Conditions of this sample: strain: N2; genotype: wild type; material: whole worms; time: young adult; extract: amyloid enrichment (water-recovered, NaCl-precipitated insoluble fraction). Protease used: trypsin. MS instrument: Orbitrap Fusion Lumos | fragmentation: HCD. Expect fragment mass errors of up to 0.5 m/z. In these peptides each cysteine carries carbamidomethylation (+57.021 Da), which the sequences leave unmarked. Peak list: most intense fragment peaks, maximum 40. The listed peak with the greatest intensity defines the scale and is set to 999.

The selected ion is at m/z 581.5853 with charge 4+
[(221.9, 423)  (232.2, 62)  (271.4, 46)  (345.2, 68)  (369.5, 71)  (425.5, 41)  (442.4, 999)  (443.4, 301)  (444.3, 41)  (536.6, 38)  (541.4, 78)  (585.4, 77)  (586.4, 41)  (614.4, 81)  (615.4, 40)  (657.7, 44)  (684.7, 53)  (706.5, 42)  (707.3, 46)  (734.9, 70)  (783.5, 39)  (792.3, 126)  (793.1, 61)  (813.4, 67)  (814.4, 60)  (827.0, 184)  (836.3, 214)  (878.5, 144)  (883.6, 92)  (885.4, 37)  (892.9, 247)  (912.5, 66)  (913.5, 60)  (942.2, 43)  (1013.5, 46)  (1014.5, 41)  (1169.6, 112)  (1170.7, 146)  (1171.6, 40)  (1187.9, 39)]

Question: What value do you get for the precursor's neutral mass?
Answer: 2322.312 Da, i.e. (m/z − 1.00728) × 4.

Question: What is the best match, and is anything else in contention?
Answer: LSVREPMVTGVKAVDSLVPIGR - 0.99

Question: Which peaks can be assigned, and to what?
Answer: y_4(2+) 221.9; y_2 232.2; y_5(2+) 271.4; y_3 345.2; y_4 442.4; y_4 M+1 443.4; y_5 541.4; y_14(2+) 706.5; b_15(2+) 792.3; b_7 813.4; b_8 912.5; b_9 1013.5; b_11 1169.6

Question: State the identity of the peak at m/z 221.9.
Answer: The m/z 221.9 peak is y_4(2+), meaning the last 4 residues (PIGR), charge 2+.

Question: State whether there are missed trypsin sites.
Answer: missed=2; after R4 and K12.

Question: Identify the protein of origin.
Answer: ATP synthase subunit alpha, mitochondrial (atp-1, Q9XXK1), residues 168 to 189.

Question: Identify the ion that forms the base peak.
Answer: That's y_4 at m/z 442.4, in other words the last 4 residues (PIGR), charge 1+.